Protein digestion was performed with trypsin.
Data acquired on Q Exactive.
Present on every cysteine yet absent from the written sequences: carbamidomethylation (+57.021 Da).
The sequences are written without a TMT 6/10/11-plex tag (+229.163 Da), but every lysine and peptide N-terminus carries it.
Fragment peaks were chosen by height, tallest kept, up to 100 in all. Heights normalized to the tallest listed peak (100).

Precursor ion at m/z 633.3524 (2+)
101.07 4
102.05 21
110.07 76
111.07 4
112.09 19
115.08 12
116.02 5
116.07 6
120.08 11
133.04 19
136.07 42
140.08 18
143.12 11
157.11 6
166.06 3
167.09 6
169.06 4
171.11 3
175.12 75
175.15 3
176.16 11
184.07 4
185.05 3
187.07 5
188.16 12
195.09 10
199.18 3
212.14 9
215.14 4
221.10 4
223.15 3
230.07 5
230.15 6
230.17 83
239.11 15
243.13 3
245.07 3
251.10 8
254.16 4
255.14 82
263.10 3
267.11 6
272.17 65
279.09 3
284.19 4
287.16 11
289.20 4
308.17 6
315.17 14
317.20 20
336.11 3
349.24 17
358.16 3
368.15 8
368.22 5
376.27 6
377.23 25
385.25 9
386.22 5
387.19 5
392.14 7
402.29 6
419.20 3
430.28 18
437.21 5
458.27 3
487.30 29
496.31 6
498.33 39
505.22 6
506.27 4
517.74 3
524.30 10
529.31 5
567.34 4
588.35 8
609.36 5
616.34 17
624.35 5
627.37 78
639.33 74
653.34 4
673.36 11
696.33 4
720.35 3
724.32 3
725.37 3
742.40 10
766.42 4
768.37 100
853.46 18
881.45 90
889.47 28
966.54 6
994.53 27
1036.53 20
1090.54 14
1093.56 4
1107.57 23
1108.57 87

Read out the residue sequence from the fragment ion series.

Precursor m/z 633.3524 at 2+ works out to 1264.690 Da neutral mass.

The y series is read from the C-terminus and starts from water plus a proton (19.018):
y1 175.12: +156.10 = R
y2 272.17: +97.05 = P
y3 385.25: +113.08 = L/I
y4 498.33: +113.08 = L/I
y5 627.37: +129.04 = E
y6 742.40: +115.03 = D
y7 889.47: +147.07 = F
Beyond the last y ion, up to the whole peptide (MH+): 376.23 = F with the terminal +229.16

In the b series, reading runs from the N-terminus and begins at a proton (1.007):
b1 377.23: +376.22 = F with the terminal +229.16
b2 524.30: +147.07 = F
b3 639.33: +115.03 = D
b4 768.37: +129.04 = E
b5 881.45: +113.08 = L/I
b6 994.53: +113.08 = L/I
Delta (MH+ - H2O - last b): 253.16 = a gap that fits P + R (order open)

The matched peptide is FFDELIPR, calculated mass 1264.702 Da. The masses do not tell L from I, so that choice is not read from the ladders.

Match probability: 99%
Identified fragments: 768.37 [b4], 881.45 [b5], 230.17 [tag ion], 255.14 [y2-NH3], 627.37 [y5], 175.12 [y1], 639.33 [b3], 272.17 [y2], 498.33 [y4], 889.47 [y7], 994.53 [b6], 377.23 [b1], 102.05 [E immonium], 112.09 [R-NH3 immonium], 853.46 [a5], 349.24 [a1], 120.08 [F immonium], 524.30 [b2], 742.40 [y6], 385.25 [y3], 392.14 [internal FDE], 966.54 [a6], 505.22 [internal FDEL], 157.11 [y1-H2O], 496.31 [a2], 368.22 [y3-NH3], 624.35 [prec-H2O²⁺], 609.36 [y5-H2O], 254.16 [y2-H2O], 215.14 [internal EL-CO], 358.16 [internal DEL], 243.13 [internal EL], 245.07 [internal DE], 725.37 [y6-NH3], 263.10 [internal FD]